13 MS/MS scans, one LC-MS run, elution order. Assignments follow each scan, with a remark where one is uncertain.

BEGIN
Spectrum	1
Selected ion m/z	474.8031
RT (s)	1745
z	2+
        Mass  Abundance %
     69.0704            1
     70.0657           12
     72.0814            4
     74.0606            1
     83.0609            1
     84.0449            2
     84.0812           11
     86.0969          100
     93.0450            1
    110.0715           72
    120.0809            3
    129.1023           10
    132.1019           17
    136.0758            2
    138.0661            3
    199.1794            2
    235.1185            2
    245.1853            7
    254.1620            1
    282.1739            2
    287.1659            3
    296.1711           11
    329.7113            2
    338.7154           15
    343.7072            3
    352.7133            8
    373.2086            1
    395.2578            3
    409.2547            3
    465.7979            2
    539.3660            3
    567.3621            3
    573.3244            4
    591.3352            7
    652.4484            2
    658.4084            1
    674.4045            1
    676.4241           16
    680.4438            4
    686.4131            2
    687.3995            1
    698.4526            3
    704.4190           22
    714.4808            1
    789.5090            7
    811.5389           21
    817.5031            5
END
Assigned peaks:
  132.1019 y1
  245.1853 y2
  714.4808 y6
  811.5389 y7
  235.1185 b2
  591.3352 b5
  296.1711 b5++
  704.4190 b6
  352.7133 b6++
  817.5031 b7
  409.2547 b7++
  373.2086 b3-H2O
  573.3244 b5-H2O
  287.1659 b5-H2O++
  686.4131 b6-H2O
  687.3995 b6-NH3
  343.7072 b6-H2O++
  676.4241 a6
  789.5090 a7
  465.7979 precursor-H2O++
  254.1620 int(PR)
  567.3621 int(PRISI)
  680.4438 int(PRISIL)
  70.0657 imm. P
  86.0969 imm. L/I
  110.0715 imm. H
First choice: HPRISILI
Confidence in the match: tentative, 55%
Next best: HPRSLLIL - tentative, 45%
The fragments do not clearly separate these candidates.

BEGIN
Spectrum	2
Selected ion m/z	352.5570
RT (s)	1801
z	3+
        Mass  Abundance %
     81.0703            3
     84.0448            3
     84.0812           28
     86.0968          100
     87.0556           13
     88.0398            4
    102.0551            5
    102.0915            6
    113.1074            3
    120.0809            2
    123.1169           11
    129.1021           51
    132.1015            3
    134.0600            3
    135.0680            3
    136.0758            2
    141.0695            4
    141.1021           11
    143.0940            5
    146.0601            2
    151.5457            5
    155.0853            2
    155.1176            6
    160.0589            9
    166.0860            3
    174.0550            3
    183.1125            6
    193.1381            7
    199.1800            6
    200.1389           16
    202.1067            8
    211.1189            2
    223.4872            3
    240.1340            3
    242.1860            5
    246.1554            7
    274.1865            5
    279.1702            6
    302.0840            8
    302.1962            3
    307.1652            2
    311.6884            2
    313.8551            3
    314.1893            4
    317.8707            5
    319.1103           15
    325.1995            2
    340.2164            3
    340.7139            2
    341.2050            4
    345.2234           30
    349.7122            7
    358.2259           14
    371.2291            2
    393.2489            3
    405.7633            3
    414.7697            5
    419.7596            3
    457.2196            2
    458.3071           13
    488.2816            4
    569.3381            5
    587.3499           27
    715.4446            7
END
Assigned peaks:
  274.1865 y2
  345.2234 y3
  458.3071 y4
  587.3499 y5
  715.4446 y6
  358.2259 y6++
  414.7697 y7++
  569.3381 y5-H2O
  349.7122 y6-NH3++
  405.7633 y7-H2O++
  87.0556 a1
  200.1389 a2
  242.1860 int(IK)
  371.2291 int(IKE)
  84.0448 imm. E-H2O
  84.0812 imm. K-NH3
  86.0968 imm. L/I
  102.0551 imm. E
First choice: NLIKELARV
Confidence in the match: confident, 99%

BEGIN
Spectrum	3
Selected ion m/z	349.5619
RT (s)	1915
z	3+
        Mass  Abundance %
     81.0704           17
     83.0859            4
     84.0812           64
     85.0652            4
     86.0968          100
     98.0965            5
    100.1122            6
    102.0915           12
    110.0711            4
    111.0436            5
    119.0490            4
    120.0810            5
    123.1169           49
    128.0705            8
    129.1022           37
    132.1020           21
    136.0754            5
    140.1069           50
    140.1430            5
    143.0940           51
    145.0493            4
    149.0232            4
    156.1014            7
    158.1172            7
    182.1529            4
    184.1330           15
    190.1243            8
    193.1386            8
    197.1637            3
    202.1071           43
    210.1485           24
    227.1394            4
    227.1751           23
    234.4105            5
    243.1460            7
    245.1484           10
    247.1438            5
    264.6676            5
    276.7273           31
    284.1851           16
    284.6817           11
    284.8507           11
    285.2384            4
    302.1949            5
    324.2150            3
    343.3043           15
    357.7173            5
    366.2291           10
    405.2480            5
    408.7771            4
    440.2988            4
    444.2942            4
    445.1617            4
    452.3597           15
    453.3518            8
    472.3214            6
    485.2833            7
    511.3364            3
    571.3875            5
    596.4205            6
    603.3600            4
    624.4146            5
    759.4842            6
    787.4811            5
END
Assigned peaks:
  132.1020 y1
  472.3214 y4
  571.3875 y5
  405.2480 b3
  366.2291 b6++
  357.7173 b6-NH3++
  84.0812 imm. K-NH3
  86.0968 imm. L/I
  136.0754 imm. Y
First choice: KYLAVRLAL
Confidence in the match: confident, 99%

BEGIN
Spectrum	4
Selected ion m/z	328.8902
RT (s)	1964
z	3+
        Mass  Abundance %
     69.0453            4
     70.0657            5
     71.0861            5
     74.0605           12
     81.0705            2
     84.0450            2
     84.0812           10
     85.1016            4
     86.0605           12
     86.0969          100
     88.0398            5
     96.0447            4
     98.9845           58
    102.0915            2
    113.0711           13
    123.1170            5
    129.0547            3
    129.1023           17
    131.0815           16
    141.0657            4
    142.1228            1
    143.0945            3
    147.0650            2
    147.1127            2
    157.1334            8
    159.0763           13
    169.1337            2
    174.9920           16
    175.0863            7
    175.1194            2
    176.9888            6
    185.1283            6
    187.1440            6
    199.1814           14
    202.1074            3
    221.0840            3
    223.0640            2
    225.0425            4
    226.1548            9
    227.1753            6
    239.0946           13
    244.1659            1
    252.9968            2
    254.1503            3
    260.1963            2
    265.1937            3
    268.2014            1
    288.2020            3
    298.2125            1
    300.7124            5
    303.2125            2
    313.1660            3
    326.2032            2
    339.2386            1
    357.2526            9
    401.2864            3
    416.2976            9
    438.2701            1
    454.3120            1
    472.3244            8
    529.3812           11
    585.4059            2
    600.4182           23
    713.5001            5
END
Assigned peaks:
  147.1127 y1
  74.0605 y1++
  303.2125 y2
  416.2976 y3
  529.3812 y4
  265.1937 y4++
  600.4182 y5
  300.7124 y5++
  713.5001 y6
  357.2526 y6++
  159.0763 b2
  129.1023 y1-H2O
  141.0657 b2-H2O
  254.1503 b3-H2O
  438.2701 b5-H2O
  131.0815 a2
  244.1659 a3
  157.1334 int(LA-CO)
  185.1283 int(LA)
  199.1814 int(LL-CO)
  227.1753 int(LL)
  298.2125 int(LLA)
  454.3120 int(ALLR)
  84.0812 imm. K-NH3
  86.0969 imm. L/I
First choice: GTLLALLRK
Confidence in the match: confident, 99%

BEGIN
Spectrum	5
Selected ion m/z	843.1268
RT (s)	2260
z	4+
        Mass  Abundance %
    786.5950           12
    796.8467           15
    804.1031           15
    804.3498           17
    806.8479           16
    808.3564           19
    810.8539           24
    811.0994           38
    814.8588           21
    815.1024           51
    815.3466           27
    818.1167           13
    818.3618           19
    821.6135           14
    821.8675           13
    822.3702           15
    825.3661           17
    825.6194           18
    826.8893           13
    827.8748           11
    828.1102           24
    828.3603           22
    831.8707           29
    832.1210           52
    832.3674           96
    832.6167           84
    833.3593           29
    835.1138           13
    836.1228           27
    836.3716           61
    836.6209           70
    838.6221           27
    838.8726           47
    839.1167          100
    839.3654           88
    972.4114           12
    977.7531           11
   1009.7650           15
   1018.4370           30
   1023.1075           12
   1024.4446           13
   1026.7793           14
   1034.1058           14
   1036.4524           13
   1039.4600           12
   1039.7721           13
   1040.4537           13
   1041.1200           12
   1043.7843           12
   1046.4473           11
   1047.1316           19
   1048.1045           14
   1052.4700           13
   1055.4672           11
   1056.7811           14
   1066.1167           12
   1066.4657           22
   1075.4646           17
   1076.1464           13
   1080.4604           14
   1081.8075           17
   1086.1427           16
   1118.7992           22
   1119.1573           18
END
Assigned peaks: no ion series assigned
First choice: unidentified

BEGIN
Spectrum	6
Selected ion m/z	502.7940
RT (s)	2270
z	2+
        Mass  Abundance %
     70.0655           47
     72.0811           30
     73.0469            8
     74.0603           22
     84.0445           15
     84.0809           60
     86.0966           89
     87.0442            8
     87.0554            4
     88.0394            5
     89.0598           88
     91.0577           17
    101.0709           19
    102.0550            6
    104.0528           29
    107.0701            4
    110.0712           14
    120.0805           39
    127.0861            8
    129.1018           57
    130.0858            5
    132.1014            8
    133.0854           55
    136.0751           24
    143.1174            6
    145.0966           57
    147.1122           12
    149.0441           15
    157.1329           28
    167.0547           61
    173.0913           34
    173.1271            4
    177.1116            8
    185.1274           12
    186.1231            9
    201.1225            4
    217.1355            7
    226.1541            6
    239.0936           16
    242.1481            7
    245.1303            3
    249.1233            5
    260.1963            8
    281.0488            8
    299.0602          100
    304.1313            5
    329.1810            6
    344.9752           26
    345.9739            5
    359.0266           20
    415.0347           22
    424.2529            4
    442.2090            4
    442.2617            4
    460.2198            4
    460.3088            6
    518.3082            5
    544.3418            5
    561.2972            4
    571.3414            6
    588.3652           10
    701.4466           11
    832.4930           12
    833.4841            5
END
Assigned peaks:
  147.1122 y1
  260.1963 y2
  460.3088 y4
  588.3652 y5
  701.4466 y6
  832.4930 y7
  173.0913 b2
  304.1313 b3
  129.1018 y1-H2O
  130.0858 y1-NH3
  571.3414 y5-NH3
  74.0603 a1
  145.0966 a2
  329.1810 int(LQS)
  442.2617 int(LQSL)
  460.2198 int(MLQS)
  84.0445 imm. Q-NH3
  84.0809 imm. K-NH3
  86.0966 imm. L/I
  101.0709 imm. Q
  104.0528 imm. M
First choice: TAMLQSLLK
Confidence in the match: confident, 99%

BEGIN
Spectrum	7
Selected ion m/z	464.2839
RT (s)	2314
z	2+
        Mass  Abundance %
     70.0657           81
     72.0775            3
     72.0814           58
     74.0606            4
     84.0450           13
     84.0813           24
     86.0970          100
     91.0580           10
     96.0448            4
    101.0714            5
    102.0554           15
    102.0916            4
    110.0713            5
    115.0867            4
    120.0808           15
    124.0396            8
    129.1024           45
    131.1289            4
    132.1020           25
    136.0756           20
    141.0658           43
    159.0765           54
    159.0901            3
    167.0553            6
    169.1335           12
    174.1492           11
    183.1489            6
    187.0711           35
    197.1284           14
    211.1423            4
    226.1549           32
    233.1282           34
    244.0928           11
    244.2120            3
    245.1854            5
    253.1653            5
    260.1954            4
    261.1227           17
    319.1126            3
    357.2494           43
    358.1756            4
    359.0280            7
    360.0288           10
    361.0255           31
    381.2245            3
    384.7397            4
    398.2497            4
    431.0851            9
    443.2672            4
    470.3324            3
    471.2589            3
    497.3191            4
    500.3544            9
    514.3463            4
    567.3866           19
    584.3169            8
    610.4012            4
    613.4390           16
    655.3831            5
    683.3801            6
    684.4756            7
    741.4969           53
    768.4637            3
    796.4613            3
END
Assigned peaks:
  132.1020 y1
  245.1854 y2
  500.3544 y4
  613.4390 y5
  684.4756 y6
  741.4969 y7
  187.0711 b2
  244.0928 b3
  584.3169 b6
  683.3801 b7
  796.4613 b8
  159.0765 a2
  655.3831 a7
  398.2497 int(GALR)
  72.0814 imm. V
  84.0450 imm. E-H2O
  86.0970 imm. L/I
  102.0554 imm. E
First choice: GEGALRVLL
Confidence in the match: confident, 99%

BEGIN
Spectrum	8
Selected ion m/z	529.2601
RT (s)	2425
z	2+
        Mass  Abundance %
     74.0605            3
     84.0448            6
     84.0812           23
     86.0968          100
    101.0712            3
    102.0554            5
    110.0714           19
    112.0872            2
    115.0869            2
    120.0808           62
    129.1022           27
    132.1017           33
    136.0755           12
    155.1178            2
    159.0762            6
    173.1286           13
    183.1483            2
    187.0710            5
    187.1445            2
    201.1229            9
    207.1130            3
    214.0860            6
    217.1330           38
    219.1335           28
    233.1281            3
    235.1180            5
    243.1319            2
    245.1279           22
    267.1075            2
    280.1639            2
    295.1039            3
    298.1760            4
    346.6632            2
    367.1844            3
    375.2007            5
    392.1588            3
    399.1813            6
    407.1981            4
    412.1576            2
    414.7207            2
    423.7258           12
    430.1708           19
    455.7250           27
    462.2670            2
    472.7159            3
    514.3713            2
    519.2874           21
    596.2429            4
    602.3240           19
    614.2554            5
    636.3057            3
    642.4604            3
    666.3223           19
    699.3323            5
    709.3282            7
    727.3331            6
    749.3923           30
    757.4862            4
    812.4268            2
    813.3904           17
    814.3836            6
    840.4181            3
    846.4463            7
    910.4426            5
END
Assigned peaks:
  132.1017 y1
  219.1335 y2
  462.2670 y4
  519.2874 y5
  666.3223 y6
  813.3904 y7
  407.1981 y7++
  910.4426 y8
  455.7250 y8++
  245.1279 b2
  201.1229 y2-H2O
  602.3240 y6-CH4SO
  749.3923 y7-CH4SO
  375.2007 y7-CH4SO++
  846.4463 y8-CH4SO
  423.7258 y8-CH4SO++
  217.1330 a2
  86.0968 imm. L/I
  112.0872 imm. R-NH3
  120.0808 imm. F
First choice: FPFM(+15.99)GSRSI
Confidence in the match: confident, 99%

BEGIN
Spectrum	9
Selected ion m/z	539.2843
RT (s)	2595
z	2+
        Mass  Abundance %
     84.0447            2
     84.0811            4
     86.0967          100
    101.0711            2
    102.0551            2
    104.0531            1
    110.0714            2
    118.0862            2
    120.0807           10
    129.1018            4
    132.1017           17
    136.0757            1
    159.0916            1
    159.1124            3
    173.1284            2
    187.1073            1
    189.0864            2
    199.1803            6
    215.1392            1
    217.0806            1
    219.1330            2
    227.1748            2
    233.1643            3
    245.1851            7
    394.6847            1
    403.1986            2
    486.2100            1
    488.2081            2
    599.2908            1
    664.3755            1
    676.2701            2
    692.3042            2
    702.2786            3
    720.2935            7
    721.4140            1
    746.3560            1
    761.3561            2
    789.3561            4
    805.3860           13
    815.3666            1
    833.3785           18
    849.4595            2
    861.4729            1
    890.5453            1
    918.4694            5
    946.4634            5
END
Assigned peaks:
  132.1017 y1
  245.1851 y2
  217.0806 b2
  488.2081 b4
  720.2935 b6
  833.3785 b7
  946.4634 b8
  227.1748 y2-H2O
  702.2786 b6-H2O
  815.3666 b7-H2O
  189.0864 a2
  692.3042 a6
  805.3860 a7
  918.4694 a8
  215.1392 int(TL)
  84.0447 imm. E-H2O
  86.0967 imm. L/I
  102.0551 imm. E
  104.0531 imm. M
First choice: SEDRMTLLL
Confidence in the match: confident, 98%

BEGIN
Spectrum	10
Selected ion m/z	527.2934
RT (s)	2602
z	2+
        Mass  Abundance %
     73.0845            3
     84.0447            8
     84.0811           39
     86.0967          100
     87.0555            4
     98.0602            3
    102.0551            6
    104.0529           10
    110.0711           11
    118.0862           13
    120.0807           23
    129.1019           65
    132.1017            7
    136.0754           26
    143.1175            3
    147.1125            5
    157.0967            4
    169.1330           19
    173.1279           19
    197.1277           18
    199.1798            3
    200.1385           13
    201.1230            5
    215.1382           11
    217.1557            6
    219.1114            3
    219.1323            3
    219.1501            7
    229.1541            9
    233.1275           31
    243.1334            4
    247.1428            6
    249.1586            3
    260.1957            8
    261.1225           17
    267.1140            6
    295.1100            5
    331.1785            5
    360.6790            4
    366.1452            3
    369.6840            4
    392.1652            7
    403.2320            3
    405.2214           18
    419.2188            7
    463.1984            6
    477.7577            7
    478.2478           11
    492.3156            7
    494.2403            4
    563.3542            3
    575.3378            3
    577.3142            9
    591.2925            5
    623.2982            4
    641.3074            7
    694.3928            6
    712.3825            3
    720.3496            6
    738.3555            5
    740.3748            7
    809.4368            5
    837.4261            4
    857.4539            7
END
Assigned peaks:
  118.0862 y1
  217.1557 y2
  492.3156 y4
  563.3542 y5
  694.3928 y6
  857.4539 y7
  477.7577 y8++
  197.1277 b2
  837.4261 b7
  419.2188 b7++
  169.1330 a2
  809.4368 a7
  331.1785 int(MAK)
  366.1452 int(YMA)
  392.1652 int(PYM)
  463.1984 int(PYMA)
  478.2478 int(MAKF)
  494.2403 int(YMAK)
  591.2925 int(PYMAK)
  84.0811 imm. K-NH3
  104.0529 imm. M
  120.0807 imm. F
  136.0754 imm. Y
First choice: VPYMAKFVV
Confidence in the match: confident, 99%

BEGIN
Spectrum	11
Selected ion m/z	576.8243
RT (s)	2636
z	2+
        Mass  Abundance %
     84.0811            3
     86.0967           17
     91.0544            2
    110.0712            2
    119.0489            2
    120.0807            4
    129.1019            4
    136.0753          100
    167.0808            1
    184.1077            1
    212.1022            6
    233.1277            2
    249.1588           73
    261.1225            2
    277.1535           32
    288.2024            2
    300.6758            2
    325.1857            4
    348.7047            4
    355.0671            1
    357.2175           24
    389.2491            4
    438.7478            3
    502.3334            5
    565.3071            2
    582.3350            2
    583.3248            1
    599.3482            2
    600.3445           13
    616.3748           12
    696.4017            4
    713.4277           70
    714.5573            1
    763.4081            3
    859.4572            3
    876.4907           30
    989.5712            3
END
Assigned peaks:
  288.2024 y2
  389.2491 y3
  502.3334 y4
  616.3748 y5
  713.4277 y6
  357.2175 y6++
  876.4907 y7
  438.7478 y7++
  989.5712 y8
  277.1535 b2
  599.3482 y5-NH3
  696.4017 y6-NH3
  348.7047 y6-NH3++
  859.4572 y7-NH3
  249.1588 a2
  184.1077 int(PN-CO)
  212.1022 int(PN)
  233.1277 int(YP-CO)
  261.1225 int(YP)
  325.1857 int(PNL)
  582.3350 int(PNLTR)
  86.0967 imm. L/I
  136.0753 imm. Y
First choice: YLYPNLTRL
Confidence in the match: confident, 99%

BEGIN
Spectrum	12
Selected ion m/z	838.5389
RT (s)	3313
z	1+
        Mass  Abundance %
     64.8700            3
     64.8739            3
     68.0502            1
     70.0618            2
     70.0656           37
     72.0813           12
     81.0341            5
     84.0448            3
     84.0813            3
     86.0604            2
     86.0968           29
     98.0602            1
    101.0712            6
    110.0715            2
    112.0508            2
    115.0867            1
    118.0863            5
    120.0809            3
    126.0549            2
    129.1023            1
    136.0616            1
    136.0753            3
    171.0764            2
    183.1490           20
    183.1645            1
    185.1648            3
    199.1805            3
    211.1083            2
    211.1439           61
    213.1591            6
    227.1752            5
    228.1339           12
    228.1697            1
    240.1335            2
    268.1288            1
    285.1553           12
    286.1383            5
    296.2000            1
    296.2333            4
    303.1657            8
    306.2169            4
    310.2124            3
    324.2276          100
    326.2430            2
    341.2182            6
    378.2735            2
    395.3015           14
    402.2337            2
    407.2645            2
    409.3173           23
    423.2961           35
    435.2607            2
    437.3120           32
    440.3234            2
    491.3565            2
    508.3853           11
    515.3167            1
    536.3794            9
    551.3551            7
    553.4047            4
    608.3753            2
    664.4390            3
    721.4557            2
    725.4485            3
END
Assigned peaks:
  118.0863 y1
  303.1657 y3
  402.2337 y4
  515.3167 y5
  725.4485 y7
  211.1439 b2
  324.2276 b3
  437.3120 b4
  536.3794 b5
  664.4390 b6
  721.4557 b7
  285.1553 y3-H2O
  183.1490 a2
  296.2333 a3
  409.3173 a4
  508.3853 a5
  185.1648 int(LV-CO)
  199.1805 int(LL-CO)
  213.1591 int(LV)
  227.1752 int(LL)
  228.1339 int(VQ)
  326.2430 int(LLV)
  341.2182 int(LVQ)
  423.2961 int(PLLV)
  551.3551 int(PLLVQ)
  608.3753 int(PLLVQG)
  70.0656 imm. P
  72.0813 imm. V
  84.0448 imm. Q-NH3
  86.0968 imm. L/I
  101.0712 imm. Q
First choice: IPLLVQGV
Confidence in the match: fairly confident, 95%

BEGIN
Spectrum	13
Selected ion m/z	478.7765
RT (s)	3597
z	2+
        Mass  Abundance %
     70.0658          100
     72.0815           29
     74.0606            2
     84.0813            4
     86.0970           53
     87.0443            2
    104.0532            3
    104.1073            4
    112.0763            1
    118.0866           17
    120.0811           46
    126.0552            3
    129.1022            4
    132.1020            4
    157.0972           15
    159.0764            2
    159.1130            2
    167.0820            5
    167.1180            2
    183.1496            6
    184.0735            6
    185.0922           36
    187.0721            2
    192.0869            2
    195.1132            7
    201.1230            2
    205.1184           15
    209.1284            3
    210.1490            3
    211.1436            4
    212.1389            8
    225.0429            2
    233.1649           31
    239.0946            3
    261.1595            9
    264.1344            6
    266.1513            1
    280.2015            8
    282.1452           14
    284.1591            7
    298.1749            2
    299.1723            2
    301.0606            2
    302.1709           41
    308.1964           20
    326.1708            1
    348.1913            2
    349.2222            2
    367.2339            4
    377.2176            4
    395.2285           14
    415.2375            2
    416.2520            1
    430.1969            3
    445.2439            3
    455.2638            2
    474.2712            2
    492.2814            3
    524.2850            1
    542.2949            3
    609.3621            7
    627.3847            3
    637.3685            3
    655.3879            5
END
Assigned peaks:
  118.0866 y1
  205.1184 y2
  302.1709 y3
  609.3621 y6
  261.1595 b2
  348.1913 b3
  445.2439 b4
  542.2949 b5
  284.1591 y3-H2O
  524.2850 b5-H2O
  637.3685 b6-H2O
  233.1649 a2
  157.0972 int(SP-CO)
  167.0820 int(SP-H2O)
  167.1180 int(PP-CO)
  183.1496 int(PL-CO)
  185.0922 int(SP)
  195.1132 int(PP)
  201.1230 int(LS)
  211.1436 int(PL)
  264.1344 int(SPP-H2O)
  282.1452 int(SPP)
  298.1749 int(LSP)
  308.1964 int(PPL)
  395.2285 int(LSPP)
  492.2814 int(PPLPS)
  70.0658 imm. P
  72.0815 imm. V
  86.0970 imm. L/I
  120.0811 imm. F
First choice: FLSPPLPSV
Confidence in the match: confident, 99%

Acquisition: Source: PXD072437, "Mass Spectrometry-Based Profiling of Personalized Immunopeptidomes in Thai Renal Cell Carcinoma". This sample is of Homo sapiens origin. Immunopeptidomes of renal cell carcinoma tumours from 13 patients were profiled to find tumour-specific HLA class I ligands and neoantigens. Patient exome sequencing gave personalised protein databases. Peptides were identified by database search and de novo sequencing, and each tumour's peptides were fractionated and run as a fraction series. Conditions of this sample: material: kidney tumour tissue; clinical group: renal cell carcinoma; extract: HLA class I immunopeptides (W6/32 immunoprecipitation); fraction: 6. Prep note: protease digestion skipped. Spectrometer: Q Exactive HF.